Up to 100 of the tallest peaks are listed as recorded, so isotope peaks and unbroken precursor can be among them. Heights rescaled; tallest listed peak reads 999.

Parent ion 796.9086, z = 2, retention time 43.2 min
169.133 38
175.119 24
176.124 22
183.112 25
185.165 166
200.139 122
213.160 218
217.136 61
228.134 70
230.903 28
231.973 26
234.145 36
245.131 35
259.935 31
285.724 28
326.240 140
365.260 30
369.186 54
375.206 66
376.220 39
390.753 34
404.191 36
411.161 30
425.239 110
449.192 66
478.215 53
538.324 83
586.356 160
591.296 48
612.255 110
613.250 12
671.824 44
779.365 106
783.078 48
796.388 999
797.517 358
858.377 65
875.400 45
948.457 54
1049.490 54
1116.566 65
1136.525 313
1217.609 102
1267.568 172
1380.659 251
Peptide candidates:
* LVLMSTEEVLEDSK 99%
Chemical formula: C68H117N15O26S | Theoretical neutral mass: 1591.8015 Da | Precursor error: +0.7 ppm | Intensity explained: 34% | Bonds covered: 8 of 13 | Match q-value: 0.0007 | Residues the ladder does not order: L1-V2, E7-V9, E11-D12, S13-K14
Fragment assignments: y2+ 234.145 | y4+ 478.215 | y5+ 591.296 | y8+ 948.457 | y9+ 1049.490 | y10+ 1136.525 | y11+ 1267.568 | y12+ 1380.659 | b2+ 213.160 | b3+ 326.240 | a2+ 185.165 | internal-LM-CO 217.136 | internal-LM 245.131

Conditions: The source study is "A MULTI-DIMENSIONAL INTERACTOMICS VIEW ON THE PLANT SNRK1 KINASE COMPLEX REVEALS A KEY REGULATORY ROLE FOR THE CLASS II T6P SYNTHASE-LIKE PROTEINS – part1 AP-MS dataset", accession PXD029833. Material from Arabidopsis thaliana was analysed. The enzyme used for digestion was trypsin.